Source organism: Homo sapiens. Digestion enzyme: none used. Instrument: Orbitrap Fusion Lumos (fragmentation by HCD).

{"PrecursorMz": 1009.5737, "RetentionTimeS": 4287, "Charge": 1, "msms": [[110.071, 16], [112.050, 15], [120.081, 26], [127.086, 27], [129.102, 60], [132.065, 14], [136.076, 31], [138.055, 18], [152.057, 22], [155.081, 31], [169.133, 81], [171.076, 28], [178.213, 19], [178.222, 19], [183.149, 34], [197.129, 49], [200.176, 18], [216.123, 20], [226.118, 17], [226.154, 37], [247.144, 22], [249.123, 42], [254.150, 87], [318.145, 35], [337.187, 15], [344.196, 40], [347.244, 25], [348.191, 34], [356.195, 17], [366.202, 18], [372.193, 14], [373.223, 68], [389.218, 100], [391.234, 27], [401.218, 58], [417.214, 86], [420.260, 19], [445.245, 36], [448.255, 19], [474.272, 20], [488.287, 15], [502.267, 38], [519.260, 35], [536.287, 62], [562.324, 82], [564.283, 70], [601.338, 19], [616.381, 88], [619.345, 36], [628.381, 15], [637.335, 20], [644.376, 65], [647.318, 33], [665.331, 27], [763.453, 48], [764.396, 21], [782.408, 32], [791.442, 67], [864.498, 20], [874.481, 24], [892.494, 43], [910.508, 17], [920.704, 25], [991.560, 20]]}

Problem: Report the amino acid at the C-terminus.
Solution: Valine [V].

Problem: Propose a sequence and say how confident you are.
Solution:
* KVYGPVFTV (99%)

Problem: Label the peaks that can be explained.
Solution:
366.202: y3 +FTV
562.324: y5 +PV
619.345: y6 +G
782.408: y7 +Y
391.234: b3 +KVY
448.255: b4 +G
644.376: b6 +PV
791.442: b7 +F
892.494: b8 +T
348.191: y3-H2O
601.338: y6-H2O
764.396: y7-H2O
874.481: b8-H2O
200.176: a2
420.260: a4
616.381: a6
763.453: a7
864.498: a8
991.560: precursor-H2O
254.150: int. GPV
318.145: int. YGP
344.196: int. PVF
401.218: int. GPVF
417.214: int. VYGP
445.245: int. PVFT
120.081: imm(F)
136.076: imm(Y)

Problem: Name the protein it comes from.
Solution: Cytochrome P450 2C8 (CYP2C8, P10632), residues 59 to 67; number of other genes with the same peptide: 1.

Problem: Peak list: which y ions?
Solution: y3, y5, y6 and y7.

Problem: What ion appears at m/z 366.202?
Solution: The ion observed at m/z 366.202 is y3. It represents the last 3 residues (FTV), charge 1+.

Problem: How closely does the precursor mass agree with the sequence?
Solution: The computed m/z is 1009.5717; the error is therefore +2.0 ppm.